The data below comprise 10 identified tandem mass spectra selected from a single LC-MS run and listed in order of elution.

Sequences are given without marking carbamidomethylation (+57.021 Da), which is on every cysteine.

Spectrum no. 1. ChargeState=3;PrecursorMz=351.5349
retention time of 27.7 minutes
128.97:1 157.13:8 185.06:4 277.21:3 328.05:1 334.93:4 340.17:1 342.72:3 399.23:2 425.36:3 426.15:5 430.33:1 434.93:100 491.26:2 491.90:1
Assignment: AIAEDKHLR
Match probability: 99%
Peak annotations:
128.97:1[none] 157.13:8[a2 or y1-H2O] 185.06:4[b2] 277.21:3[y4²⁺] 328.05:1[none] 334.93:4[y5²⁺] 340.17:1[none] 342.72:3[none] 399.23:2[none] 425.36:3[y3] 426.15:5[none] 430.33:1[none] 434.93:100[y7²⁺] 491.26:2[none] 491.90:1[none]

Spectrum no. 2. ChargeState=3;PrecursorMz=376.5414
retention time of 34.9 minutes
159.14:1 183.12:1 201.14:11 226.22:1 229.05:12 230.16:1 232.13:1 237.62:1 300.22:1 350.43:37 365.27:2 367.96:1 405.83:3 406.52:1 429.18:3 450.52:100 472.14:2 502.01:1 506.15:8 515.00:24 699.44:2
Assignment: VEAEPKLEGR
Match probability: 99%
Peak annotations:
159.14:1[none] 183.12:1[none] 201.14:11[a2] 226.22:1[none] 229.05:12[b2] 230.16:1[none] 232.13:1[none] 237.62:1[none] 300.22:1[none] 350.43:37[y6²⁺] 365.27:2[none] 367.96:1[none] 405.83:3[y7-H2O²⁺] 406.52:1[none] 429.18:3[b4] 450.52:100[y8²⁺] 472.14:2[none] 502.01:1[none] 506.15:8[y9-H2O²⁺ or y9-NH3²⁺] 515.00:24[y9²⁺] 699.44:2[y6]

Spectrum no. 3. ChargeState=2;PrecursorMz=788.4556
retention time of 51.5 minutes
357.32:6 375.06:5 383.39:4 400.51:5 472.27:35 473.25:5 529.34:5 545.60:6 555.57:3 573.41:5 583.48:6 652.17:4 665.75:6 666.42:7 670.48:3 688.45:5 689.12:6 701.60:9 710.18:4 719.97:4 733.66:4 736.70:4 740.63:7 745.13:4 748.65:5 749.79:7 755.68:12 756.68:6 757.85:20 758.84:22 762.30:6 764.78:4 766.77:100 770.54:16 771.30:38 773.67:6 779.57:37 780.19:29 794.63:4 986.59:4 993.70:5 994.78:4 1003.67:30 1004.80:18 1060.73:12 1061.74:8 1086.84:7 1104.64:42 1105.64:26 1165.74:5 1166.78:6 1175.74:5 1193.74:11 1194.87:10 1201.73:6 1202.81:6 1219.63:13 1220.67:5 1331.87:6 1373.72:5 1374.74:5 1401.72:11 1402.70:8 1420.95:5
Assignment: LSRDTPLPITVHAR
Match probability: 99%
Peak annotations:
357.32:6[b3] 375.06:5[none] 383.39:4[none] 400.51:5[none] 472.27:35[b4] 473.25:5[b4 13C] 529.34:5[none] 545.60:6[none] 555.57:3[none] 573.41:5[b5] 583.48:6[y5] 652.17:4[none] 665.75:6[none] 666.42:7[none] 670.48:3[b6] 688.45:5[y12²⁺] 689.12:6[none] 701.60:9[b13²⁺] 710.18:4[none] 719.97:4[none] 733.66:4[none] 736.70:4[none] 740.63:7[none] 745.13:4[none] 748.65:5[none] 749.79:7[none] 755.68:12[none] 756.68:6[none] 757.85:20[none] 758.84:22[none] 762.30:6[none] 764.78:4[none] 766.77:100[none] 770.54:16[none] 771.30:38[none] 773.67:6[none] 779.57:37[precursor-H2O²⁺] 780.19:29[none] 794.63:4[none] 986.59:4[y9-NH3] 993.70:5[b9] 994.78:4[b9 13C] 1003.67:30[y9] 1004.80:18[y9 13C] 1060.73:12[none] 1061.74:8[none] 1086.84:7[none] 1104.64:42[y10] 1105.64:26[y10 13C] 1165.74:5[a11] 1166.78:6[none] 1175.74:5[b11-H2O] 1193.74:11[b11] 1194.87:10[b11 13C] 1201.73:6[y11-H2O] 1202.81:6[none] 1219.63:13[y11] 1220.67:5[y11 13C] 1331.87:6[none] 1373.72:5[none] 1374.74:5[none] 1401.72:11[b13] 1402.70:8[b13 13C] 1420.95:5[none]

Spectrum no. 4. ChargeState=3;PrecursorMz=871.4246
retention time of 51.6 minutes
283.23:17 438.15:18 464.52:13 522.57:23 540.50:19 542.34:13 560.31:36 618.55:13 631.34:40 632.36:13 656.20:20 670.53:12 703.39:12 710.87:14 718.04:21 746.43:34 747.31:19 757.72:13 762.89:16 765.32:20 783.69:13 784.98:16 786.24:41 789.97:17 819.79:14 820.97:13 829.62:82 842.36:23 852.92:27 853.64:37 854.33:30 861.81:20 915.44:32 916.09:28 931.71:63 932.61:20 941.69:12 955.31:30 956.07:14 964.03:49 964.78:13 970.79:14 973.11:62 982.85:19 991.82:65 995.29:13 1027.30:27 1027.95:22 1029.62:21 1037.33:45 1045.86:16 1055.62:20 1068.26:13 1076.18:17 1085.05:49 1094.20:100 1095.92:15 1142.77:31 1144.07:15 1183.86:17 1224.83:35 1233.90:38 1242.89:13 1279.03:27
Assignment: AGQAVLKDGDSYEYAIGKDAPSNDK
Match probability: 99%
Peak annotations:
283.23:17[none] 438.15:18[none] 464.52:13[none] 522.57:23[none] 540.50:19[b6] 542.34:13[y5-H2O] 560.31:36[y5] 618.55:13[none] 631.34:40[y6] 632.36:13[y6 13C] 656.20:20[none] 670.53:12[none] 703.39:12[none] 710.87:14[none] 718.04:21[none] 746.43:34[y7] 747.31:19[y7 13C] 757.72:13[none] 762.89:16[none] 765.32:20[none] 783.69:13[b8] 784.98:16[b15²⁺] 786.24:41[y14²⁺ or y22³⁺] 789.97:17[none] 819.79:14[none] 820.97:13[none] 829.62:82[y15²⁺] 842.36:23[none] 852.92:27[none] 853.64:37[none] 854.33:30[none] 861.81:20[none] 915.44:32[y17²⁺] 916.09:28[none] 931.71:63[y9] 932.61:20[y9 13C] 941.69:12[none] 955.31:30[b10] 956.07:14[none] 964.03:49[none] 964.78:13[none] 970.79:14[none] 973.11:62[y18²⁺] 982.85:19[none] 991.82:65[b19²⁺] 995.29:13[none] 1027.30:27[b20²⁺] 1027.95:22[none] 1029.62:21[none] 1037.33:45[y19²⁺] 1045.86:16[none] 1055.62:20[none] 1068.26:13[none] 1076.18:17[none] 1085.05:49[none] 1094.20:100[none] 1095.92:15[none] 1142.77:31[none] 1144.07:15[none] 1183.86:17[none] 1224.83:35[b24-H2O²⁺] 1233.90:38[b24²⁺] 1242.89:13[y23²⁺] 1279.03:27[none]

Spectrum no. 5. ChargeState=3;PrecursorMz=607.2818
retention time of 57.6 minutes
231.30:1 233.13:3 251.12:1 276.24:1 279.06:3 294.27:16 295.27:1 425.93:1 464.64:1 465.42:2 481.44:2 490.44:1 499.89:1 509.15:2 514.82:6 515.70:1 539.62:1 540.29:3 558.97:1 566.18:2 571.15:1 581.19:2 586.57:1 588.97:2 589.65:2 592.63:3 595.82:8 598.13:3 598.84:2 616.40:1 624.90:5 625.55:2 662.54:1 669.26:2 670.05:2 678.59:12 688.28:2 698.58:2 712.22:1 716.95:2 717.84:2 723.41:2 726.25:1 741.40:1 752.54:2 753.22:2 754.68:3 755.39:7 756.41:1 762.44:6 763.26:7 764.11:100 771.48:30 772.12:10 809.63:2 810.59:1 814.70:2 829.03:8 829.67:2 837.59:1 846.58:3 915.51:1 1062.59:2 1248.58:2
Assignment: YDWFNDEKNKADFK
Match probability: 99%
Peak annotations:
231.30:1[none] 233.13:3[none] 251.12:1[none] 276.24:1[none] 279.06:3[b2] 294.27:16[y2] 295.27:1[none] 425.93:1[none] 464.64:1[none] 465.42:2[none] 481.44:2[none] 490.44:1[none] 499.89:1[none] 509.15:2[none] 514.82:6[y12³⁺] 515.70:1[none] 539.62:1[none] 540.29:3[none] 558.97:1[none] 566.18:2[none] 571.15:1[none] 581.19:2[none] 586.57:1[none] 588.97:2[none] 589.65:2[none] 592.63:3[none] 595.82:8[y10-H2O²⁺] 598.13:3[none] 598.84:2[none] 616.40:1[none] 624.90:5[none] 625.55:2[none] 662.54:1[none] 669.26:2[none] 670.05:2[none] 678.59:12[y11²⁺] 688.28:2[none] 698.58:2[none] 712.22:1[none] 716.95:2[none] 717.84:2[none] 723.41:2[none] 726.25:1[none] 741.40:1[none] 752.54:2[none] 753.22:2[none] 754.68:3[none] 755.39:7[none] 756.41:1[none] 762.44:6[y12-H2O²⁺] 763.26:7[none] 764.11:100[b12²⁺] 771.48:30[y12²⁺] 772.12:10[none] 809.63:2[none] 810.59:1[none] 814.70:2[none] 829.03:8[none] 829.67:2[none] 837.59:1[none] 846.58:3[none] 915.51:1[none] 1062.59:2[none] 1248.58:2[none]

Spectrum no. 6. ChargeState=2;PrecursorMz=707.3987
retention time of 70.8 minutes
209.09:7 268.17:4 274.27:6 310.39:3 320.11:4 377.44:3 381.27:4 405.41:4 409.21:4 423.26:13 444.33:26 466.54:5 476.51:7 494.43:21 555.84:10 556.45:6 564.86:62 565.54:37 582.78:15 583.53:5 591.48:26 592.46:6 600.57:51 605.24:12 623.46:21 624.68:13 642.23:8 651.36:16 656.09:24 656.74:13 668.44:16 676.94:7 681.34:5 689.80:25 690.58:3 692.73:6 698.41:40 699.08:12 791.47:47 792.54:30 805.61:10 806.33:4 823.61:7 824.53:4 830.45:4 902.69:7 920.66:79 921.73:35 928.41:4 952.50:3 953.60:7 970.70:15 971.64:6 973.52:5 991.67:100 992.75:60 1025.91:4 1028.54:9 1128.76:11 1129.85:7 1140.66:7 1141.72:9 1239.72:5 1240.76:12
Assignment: LTAHAESLFGLVR
Match probability: 99%
Peak annotations:
209.09:7[none] 268.17:4[b3-H2O] 274.27:6[y2] 310.39:3[none] 320.11:4[none] 377.44:3[none] 381.27:4[none] 405.41:4[b4-H2O] 409.21:4[none] 423.26:13[b4] 444.33:26[y4] 466.54:5[none] 476.51:7[b5-H2O] 494.43:21[b5] 555.84:10[none] 556.45:6[none] 564.86:62[y10²⁺] 565.54:37[none] 582.78:15[none] 583.53:5[none] 591.48:26[y5] 592.46:6[y5 13C] 600.57:51[y11²⁺] 605.24:12[none] 623.46:21[b6] 624.68:13[none] 642.23:8[none] 651.36:16[none] 656.09:24[none] 656.74:13[none] 668.44:16[none] 676.94:7[none] 681.34:5[none] 689.80:25[none] 690.58:3[none] 692.73:6[none] 698.41:40[precursor-H2O²⁺] 699.08:12[none] 791.47:47[y7] 792.54:30[y7 13C] 805.61:10[b8-H2O] 806.33:4[none] 823.61:7[b8] 824.53:4[b8 13C] 830.45:4[none] 902.69:7[y8-H2O] 920.66:79[y8] 921.73:35[y8 13C] 928.41:4[none] 952.50:3[b9-H2O] 953.60:7[b9-NH3] 970.70:15[b9] 971.64:6[b9 13C] 973.52:5[none] 991.67:100[y9] 992.75:60[y9 13C] 1025.91:4[none] 1028.54:9[none] 1128.76:11[y10] 1129.85:7[y10 13C] 1140.66:7[b11] 1141.72:9[none] 1239.72:5[b12] 1240.76:12[none]

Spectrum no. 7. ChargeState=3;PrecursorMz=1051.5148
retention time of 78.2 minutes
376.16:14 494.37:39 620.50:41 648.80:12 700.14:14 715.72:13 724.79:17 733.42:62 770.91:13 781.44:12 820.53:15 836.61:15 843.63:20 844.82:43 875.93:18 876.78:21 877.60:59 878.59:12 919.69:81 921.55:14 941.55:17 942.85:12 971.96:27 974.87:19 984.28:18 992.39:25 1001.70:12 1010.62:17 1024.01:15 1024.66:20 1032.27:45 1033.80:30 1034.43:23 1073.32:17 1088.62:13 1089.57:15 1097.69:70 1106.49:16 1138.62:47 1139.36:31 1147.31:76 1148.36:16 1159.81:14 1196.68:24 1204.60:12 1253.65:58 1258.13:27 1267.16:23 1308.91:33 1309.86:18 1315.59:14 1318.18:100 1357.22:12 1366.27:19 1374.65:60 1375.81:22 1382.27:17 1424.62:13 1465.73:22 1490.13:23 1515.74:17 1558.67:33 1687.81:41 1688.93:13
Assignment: FGTVLENVVLNESREPDFNDGSLTENTR
Match probability: 99%
Peak annotations:
376.16:14[none] 494.37:39[none] 620.50:41[y5] 648.80:12[none] 700.14:14[none] 715.72:13[none] 724.79:17[none] 733.42:62[y6] 770.91:13[b14-H2O²⁺] 781.44:12[none] 820.53:15[y7] 836.61:15[none] 843.63:20[none] 844.82:43[b15²⁺] 875.93:18[y15²⁺] 876.78:21[none] 877.60:59[y8] 878.59:12[y8 13C] 919.69:81[y16²⁺] 921.55:14[none] 941.55:17[b9-H2O or b17-H2O²⁺] 942.85:12[none] 971.96:27[none] 974.87:19[none] 984.28:18[y17²⁺] 992.39:25[y9] 1001.70:12[none] 1010.62:17[none] 1024.01:15[b18²⁺] 1024.66:20[none] 1032.27:45[none] 1033.80:30[none] 1034.43:23[none] 1073.32:17[none] 1088.62:13[y10-H2O or y19-H2O²⁺] 1089.57:15[none] 1097.69:70[y19²⁺] 1106.49:16[y10] 1138.62:47[b20²⁺] 1139.36:31[none] 1147.31:76[y20²⁺] 1148.36:16[none] 1159.81:14[none] 1196.68:24[y21²⁺] 1204.60:12[none] 1253.65:58[y11] 1258.13:27[b23-H2O²⁺] 1267.16:23[b23²⁺] 1308.91:33[none] 1309.86:18[none] 1315.59:14[b12] 1318.18:100[none] 1357.22:12[none] 1366.27:19[none] 1374.65:60[y24²⁺] 1375.81:22[none] 1382.27:17[b25²⁺] 1424.62:13[y25²⁺] 1465.73:22[y13] 1490.13:23[b27²⁺] 1515.74:17[none] 1558.67:33[b14] 1687.81:41[b15] 1688.93:13[b15 13C]

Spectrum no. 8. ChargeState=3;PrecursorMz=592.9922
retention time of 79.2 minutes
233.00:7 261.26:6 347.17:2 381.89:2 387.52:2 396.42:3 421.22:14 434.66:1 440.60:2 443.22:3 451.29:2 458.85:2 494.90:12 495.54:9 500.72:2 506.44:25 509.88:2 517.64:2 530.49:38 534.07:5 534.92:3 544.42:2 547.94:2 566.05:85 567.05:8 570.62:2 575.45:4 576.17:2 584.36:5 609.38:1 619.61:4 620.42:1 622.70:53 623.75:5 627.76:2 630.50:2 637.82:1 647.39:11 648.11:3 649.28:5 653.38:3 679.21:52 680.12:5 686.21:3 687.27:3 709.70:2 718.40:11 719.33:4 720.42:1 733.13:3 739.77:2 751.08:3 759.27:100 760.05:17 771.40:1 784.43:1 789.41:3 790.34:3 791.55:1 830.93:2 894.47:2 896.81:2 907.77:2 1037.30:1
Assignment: FLCLLAAPEGIRNFR
Match probability: 99%
Peak annotations:
233.00:7[none] 261.26:6[b2] 347.17:2[none] 381.89:2[y6²⁺] 387.52:2[none] 396.42:3[none] 421.22:14[b3] 434.66:1[none] 440.60:2[none] 443.22:3[none] 451.29:2[none] 458.85:2[none] 494.90:12[y8²⁺] 495.54:9[none] 500.72:2[none] 506.44:25[y13³⁺] 509.88:2[none] 517.64:2[none] 530.49:38[y9²⁺] 534.07:5[none] 534.92:3[none] 544.42:2[none] 547.94:2[none] 566.05:85[y10²⁺] 567.05:8[none] 570.62:2[none] 575.45:4[none] 576.17:2[none] 584.36:5[b11-H2O²⁺] 609.38:1[none] 619.61:4[none] 620.42:1[none] 622.70:53[y11²⁺] 623.75:5[none] 627.76:2[none] 630.50:2[none] 637.82:1[none] 647.39:11[b5] 648.11:3[none] 649.28:5[none] 653.38:3[none] 679.21:52[y12²⁺] 680.12:5[none] 686.21:3[none] 687.27:3[none] 709.70:2[none] 718.40:11[b6] 719.33:4[b6 13C] 720.42:1[none] 733.13:3[none] 739.77:2[none] 751.08:3[none] 759.27:100[y13²⁺] 760.05:17[none] 771.40:1[none] 784.43:1[none] 789.41:3[b7] 790.34:3[none] 791.55:1[none] 830.93:2[none] 894.47:2[none] 896.81:2[none] 907.77:2[none] 1037.30:1[none]

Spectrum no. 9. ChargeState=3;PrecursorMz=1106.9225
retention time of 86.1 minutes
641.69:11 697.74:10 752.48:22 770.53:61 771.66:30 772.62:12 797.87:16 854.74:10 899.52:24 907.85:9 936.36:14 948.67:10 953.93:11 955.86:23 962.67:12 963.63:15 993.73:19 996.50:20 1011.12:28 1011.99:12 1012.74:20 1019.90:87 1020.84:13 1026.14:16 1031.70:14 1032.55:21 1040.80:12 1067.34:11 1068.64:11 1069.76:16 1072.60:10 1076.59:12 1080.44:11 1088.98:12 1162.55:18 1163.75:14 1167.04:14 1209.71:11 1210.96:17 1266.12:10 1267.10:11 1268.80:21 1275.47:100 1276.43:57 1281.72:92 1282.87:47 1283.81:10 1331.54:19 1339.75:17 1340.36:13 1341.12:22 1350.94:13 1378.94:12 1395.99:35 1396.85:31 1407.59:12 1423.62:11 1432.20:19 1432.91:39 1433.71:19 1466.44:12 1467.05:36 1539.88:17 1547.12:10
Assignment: ILNDGKEPEAAASEWLKANPTALEPWLAGVK
Match probability: 99%
Peak annotations:
641.69:11[y12²⁺ or b6] 697.74:10[none] 752.48:22[b7-H2O or y7-H2O] 770.53:61[y7 or b7] 771.66:30[none] 772.62:12[none] 797.87:16[none] 854.74:10[none] 899.52:24[y8] 907.85:9[none] 936.36:14[none] 948.67:10[none] 953.93:11[none] 955.86:23[none] 962.67:12[b18²⁺] 963.63:15[none] 993.73:19[none] 996.50:20[b9] 1011.12:28[none] 1011.99:12[none] 1012.74:20[y9] 1019.90:87[b19²⁺] 1020.84:13[none] 1026.14:16[none] 1031.70:14[none] 1032.55:21[none] 1040.80:12[none] 1067.34:11[none] 1068.64:11[none] 1069.76:16[none] 1072.60:10[none] 1076.59:12[none] 1080.44:11[none] 1088.98:12[none] 1162.55:18[y22²⁺] 1163.75:14[none] 1167.04:14[none] 1209.71:11[b12] 1210.96:17[b23²⁺] 1266.12:10[none] 1267.10:11[none] 1268.80:21[none] 1275.47:100[y24²⁺ or b24²⁺] 1276.43:57[none] 1281.72:92[y12] 1282.87:47[y12 13C] 1283.81:10[none] 1331.54:19[none] 1339.75:17[y25²⁺] 1340.36:13[none] 1341.12:22[none] 1350.94:13[none] 1378.94:12[none] 1395.99:35[y13] 1396.85:31[y13 13C] 1407.59:12[none] 1423.62:11[none] 1432.20:19[y27²⁺] 1432.91:39[none] 1433.71:19[none] 1466.44:12[none] 1467.05:36[y14] 1539.88:17[none] 1547.12:10[y29²⁺]

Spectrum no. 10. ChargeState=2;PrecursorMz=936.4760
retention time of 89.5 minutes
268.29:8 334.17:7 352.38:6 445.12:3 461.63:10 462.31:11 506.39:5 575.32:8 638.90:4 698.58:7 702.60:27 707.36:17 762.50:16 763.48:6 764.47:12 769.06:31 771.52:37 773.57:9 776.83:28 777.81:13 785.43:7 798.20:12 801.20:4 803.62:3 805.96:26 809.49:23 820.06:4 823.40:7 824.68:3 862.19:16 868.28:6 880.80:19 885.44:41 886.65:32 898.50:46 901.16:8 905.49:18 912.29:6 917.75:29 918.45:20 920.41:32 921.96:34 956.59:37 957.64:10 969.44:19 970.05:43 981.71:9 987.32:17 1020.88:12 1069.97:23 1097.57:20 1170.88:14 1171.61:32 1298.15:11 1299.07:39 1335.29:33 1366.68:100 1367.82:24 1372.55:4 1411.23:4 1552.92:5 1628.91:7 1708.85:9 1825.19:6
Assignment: TAFWPVTIAYFNENAK
Match probability: 99%
Peak annotations:
268.29:8[none] 334.17:7[none] 352.38:6[none] 445.12:3[none] 461.63:10[y4] 462.31:11[none] 506.39:5[b4] 575.32:8[none] 638.90:4[none] 698.58:7[none] 702.60:27[b6] 707.36:17[none] 762.50:16[none] 763.48:6[none] 764.47:12[none] 769.06:31[none] 771.52:37[none] 773.57:9[none] 776.83:28[y13²⁺] 777.81:13[none] 785.43:7[b7-H2O] 798.20:12[none] 801.20:4[none] 803.62:3[b7] 805.96:26[none] 809.49:23[none] 820.06:4[none] 823.40:7[none] 824.68:3[none] 862.19:16[none] 868.28:6[none] 880.80:19[none] 885.44:41[y7] 886.65:32[none] 898.50:46[b8-H2O] 901.16:8[none] 905.49:18[none] 912.29:6[none] 917.75:29[none] 918.45:20[none] 920.41:32[none] 921.96:34[none] 956.59:37[y8] 957.64:10[y8 13C] 969.44:19[none] 970.05:43[none] 981.71:9[none] 987.32:17[none] 1020.88:12[none] 1069.97:23[none] 1097.57:20[none] 1170.88:14[y10] 1171.61:32[none] 1298.15:11[none] 1299.07:39[none] 1335.29:33[none] 1366.68:100[y12] 1367.82:24[y12 13C] 1372.55:4[none] 1411.23:4[none] 1552.92:5[y13] 1628.91:7[none] 1708.85:9[b15-NH3] 1825.19:6[none]

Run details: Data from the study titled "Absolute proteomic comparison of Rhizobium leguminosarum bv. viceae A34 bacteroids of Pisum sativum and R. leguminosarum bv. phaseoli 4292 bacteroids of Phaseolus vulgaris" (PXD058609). Bacteroid proteomes of near isogenic Rhizobium leguminosarum strains were compared between pea nodules (bv. viciae A34) and common bean nodules (bv. phaseoli 4292). Absolute protein abundance was measured with a Hi3 spike-in standard, using three biological replicates each run three times. Sample conditions: material: root nodule bacteroids. The sample was digested using trypsin. Instrument: LTQ Orbitrap, CID. Fragment tolerance: 0.5 m/z.